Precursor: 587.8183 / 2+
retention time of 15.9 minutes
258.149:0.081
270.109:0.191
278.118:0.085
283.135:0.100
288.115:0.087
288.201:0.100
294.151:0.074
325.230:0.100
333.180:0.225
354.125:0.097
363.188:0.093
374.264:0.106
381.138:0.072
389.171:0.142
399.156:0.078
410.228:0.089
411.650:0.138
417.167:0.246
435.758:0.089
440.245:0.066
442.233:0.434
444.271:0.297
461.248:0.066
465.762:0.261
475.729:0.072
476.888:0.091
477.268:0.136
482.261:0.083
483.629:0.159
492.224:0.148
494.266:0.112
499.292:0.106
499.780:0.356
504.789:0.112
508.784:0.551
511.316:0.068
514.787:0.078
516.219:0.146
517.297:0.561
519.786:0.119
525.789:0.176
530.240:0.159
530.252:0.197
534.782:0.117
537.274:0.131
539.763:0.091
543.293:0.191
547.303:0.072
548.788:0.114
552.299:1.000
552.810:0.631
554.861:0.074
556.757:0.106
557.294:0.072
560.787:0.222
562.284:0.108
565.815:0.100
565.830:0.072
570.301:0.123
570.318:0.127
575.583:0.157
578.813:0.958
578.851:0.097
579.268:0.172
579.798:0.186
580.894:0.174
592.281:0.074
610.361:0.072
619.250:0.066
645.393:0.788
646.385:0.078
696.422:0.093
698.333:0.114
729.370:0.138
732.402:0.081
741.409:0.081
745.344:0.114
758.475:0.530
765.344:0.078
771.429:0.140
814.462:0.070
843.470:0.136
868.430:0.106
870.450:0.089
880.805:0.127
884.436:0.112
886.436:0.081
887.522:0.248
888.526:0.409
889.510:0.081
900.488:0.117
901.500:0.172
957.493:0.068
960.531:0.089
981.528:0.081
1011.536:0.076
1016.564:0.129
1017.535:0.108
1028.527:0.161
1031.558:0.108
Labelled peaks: 333.180 y3 +GEK | 517.297 y5 +AL | 645.393 y6 +K | 758.475 y7 +L | 887.522 y8 +Q[Deamidated] | 444.271 y8 2+ | 1016.564 y9 +E | 508.784 y9 2+ | 552.299 y10 2+ +S | 288.115 b3 +ASE | 417.167 b4 +Q[Deamidated] | 530.240 b5 +L | 729.370 b7 +KA | 1028.527 b10 +LGE | 258.149 y2-H2O | 499.292 y5-H2O | 435.758 y8-NH3 2+ | 499.780 y9-H2O 2+ | 543.293 y10-H2O 2+ | 270.109 b3-H2O | 399.156 b4-H2O | 578.813 precursor-H2O 2+
Assignment: ASEQ[Deamidated]LKALGEK (0.99)
Calculated mass: 1173.6241 Da
Precursor mass error: -1.8 ppm
Explained intensity: 43%
Bond coverage: 9 of 10
Organism: Bos taurus

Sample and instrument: The sample comes from Bos taurus. For digestion, trypsin was used. Spectra were acquired on timsTOF Pro.